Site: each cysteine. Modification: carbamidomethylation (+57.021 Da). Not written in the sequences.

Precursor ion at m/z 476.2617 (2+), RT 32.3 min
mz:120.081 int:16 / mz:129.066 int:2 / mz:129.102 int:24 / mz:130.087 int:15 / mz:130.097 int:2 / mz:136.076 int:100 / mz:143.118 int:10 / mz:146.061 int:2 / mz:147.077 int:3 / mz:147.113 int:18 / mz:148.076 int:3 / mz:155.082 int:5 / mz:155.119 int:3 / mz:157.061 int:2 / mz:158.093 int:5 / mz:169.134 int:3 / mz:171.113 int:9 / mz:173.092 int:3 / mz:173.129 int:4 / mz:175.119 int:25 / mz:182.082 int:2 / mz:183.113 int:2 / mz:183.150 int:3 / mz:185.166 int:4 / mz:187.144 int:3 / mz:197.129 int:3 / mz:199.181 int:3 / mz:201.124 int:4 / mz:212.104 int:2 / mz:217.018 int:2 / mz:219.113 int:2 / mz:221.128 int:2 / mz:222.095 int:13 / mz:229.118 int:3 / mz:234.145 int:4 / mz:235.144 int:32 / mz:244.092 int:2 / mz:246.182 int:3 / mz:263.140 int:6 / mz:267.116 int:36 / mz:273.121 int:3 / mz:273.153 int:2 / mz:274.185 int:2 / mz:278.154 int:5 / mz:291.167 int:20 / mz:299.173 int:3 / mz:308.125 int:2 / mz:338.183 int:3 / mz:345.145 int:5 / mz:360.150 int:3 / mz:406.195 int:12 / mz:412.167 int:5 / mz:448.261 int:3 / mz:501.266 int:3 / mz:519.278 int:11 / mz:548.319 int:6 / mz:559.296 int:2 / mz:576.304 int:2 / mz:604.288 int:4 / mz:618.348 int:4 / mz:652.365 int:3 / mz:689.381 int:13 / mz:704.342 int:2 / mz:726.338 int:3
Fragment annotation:
y1	147.113
y2	234.145
y3	291.167
y4	406.195
y5	519.278
y6	618.348
y7	689.381
b2	263.140
y1-H2O	129.102
y1-NH3	130.087
y3-H2O	273.153
y5-H2O	501.266
a2	235.144
int(VA-CO)	143.118
int(VA)	171.113
int(LD-CO)	201.124
int(LD)	229.118
Imm-Y	136.076
Ranking:
1. YVAVLDGSK: 99%
Chemical formula: C43H70N10O14
Mass error: +1.6 ppm
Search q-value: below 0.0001
From protein: AsnC-family transcriptional regulator (PMI1431, B4EX66)
Precursor neutral mass: 950.509 Da

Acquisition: Organisms in this study: Candida albicans and Proteus mirabilis HI4320. Recorded for this sample: strain: HI4320; medium: KBM cell culture medium; treatment: none (unconditioned medium); time: 5 h. Digestion enzyme: trypsin. Tandem mass spectra were obtained on Q Exactive HF.